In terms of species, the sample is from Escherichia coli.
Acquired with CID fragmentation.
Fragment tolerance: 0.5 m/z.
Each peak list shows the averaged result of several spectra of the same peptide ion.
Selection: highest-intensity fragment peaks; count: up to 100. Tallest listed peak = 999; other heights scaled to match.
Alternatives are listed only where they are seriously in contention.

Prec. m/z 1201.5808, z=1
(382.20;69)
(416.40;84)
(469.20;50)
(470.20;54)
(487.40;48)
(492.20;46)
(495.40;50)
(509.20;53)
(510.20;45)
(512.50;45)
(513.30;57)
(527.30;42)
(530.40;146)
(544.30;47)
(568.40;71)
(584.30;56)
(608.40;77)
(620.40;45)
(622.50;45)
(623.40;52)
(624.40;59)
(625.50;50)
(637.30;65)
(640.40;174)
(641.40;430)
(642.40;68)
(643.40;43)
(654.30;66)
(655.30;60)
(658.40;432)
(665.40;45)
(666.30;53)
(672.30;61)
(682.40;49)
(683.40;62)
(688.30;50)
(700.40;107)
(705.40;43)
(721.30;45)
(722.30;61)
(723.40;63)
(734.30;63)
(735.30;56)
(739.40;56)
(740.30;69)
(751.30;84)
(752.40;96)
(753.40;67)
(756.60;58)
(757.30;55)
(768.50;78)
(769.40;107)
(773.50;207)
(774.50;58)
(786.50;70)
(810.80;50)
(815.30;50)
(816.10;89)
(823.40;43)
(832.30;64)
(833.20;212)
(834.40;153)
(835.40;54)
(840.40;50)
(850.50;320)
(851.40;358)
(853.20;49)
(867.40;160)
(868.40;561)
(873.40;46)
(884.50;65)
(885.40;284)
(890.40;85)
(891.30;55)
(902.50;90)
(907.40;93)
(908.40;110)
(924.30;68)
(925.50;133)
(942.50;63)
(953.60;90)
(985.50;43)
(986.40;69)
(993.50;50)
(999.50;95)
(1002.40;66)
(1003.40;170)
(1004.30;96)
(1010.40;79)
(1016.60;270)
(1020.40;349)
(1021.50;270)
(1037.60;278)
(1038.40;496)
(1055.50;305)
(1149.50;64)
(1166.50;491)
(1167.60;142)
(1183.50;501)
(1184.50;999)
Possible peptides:
1. GQNEDQNVGIK (confidence 99%)
Elemental formula: C48H80N16O20 | Matched intensity: 31% | Cleavages seen: 8 of 10 | Order taken from the database: G1-Q2, G9-I10
Identified fragments:
y4	416.40
y5	530.40
y6-NH3	641.40
y6-NH3 isotope	642.40
y6	658.40
y7	773.50
y7 isotope	774.50
b8-H2O	867.40
b8-NH3	868.40
b8	885.40
y8	902.50
y9-NH3	999.50
y9	1016.60
b10-H2O	1037.60
b10	1055.50
precursor-H2O	1183.50